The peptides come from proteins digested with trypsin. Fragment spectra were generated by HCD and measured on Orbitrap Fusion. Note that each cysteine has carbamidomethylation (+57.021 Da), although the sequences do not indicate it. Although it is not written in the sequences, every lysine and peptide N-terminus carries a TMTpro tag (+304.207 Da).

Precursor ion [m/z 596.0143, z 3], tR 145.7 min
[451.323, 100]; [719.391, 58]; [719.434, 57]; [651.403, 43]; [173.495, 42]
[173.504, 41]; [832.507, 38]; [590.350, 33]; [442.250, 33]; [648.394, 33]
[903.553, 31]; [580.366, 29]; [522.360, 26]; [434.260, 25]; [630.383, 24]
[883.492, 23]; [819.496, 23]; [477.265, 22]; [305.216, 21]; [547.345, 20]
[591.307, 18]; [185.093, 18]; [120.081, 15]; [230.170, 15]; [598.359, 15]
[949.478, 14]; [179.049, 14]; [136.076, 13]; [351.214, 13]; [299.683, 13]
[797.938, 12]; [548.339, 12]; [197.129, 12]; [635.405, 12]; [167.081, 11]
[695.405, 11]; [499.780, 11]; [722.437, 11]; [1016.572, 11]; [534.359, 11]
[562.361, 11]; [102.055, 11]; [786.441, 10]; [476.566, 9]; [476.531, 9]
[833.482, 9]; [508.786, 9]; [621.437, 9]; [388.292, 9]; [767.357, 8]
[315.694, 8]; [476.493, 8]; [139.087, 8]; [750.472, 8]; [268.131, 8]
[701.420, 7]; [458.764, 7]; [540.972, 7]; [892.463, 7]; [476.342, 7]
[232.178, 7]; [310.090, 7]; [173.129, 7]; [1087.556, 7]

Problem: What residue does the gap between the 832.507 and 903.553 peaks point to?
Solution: Measured gap 71.046 versus residue mass 71.037: a match to alanine (A).

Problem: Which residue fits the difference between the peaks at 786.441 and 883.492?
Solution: A difference of 97.051 is observed; it matches proline (P), residue mass 97.053.

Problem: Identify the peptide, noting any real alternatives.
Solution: EITALAPSTM(ox)K
Match confidence: 0.99

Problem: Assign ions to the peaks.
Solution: {"y1": 451.323, "y2": 598.359, "y2²⁺": 299.683, "y4": 786.441, "y5": 883.492, "y5²⁺": 442.250, "b1": 434.260, "b2": 547.345, "b3": 648.394, "b4": 719.434, "b5": 832.507, "b6": 903.553, "y2-CH4SO": 534.359, "y3-CH4SO": 635.405, "y4-CH4SO": 722.437, "y5-CH4SO": 819.496, "b3-H2O": 630.383, "b4-H2O": 701.420, "immonium E": 102.055, "whole tag": 305.216}

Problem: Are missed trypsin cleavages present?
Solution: Zero missed sites.

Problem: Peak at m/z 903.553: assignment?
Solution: m/z 903.553: b6, the first 6 residues (EITALA), charge 1+.

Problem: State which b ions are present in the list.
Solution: b1, b2, b3, b4, b5 and b6.

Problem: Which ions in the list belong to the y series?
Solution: y1, y2, y4 and y5.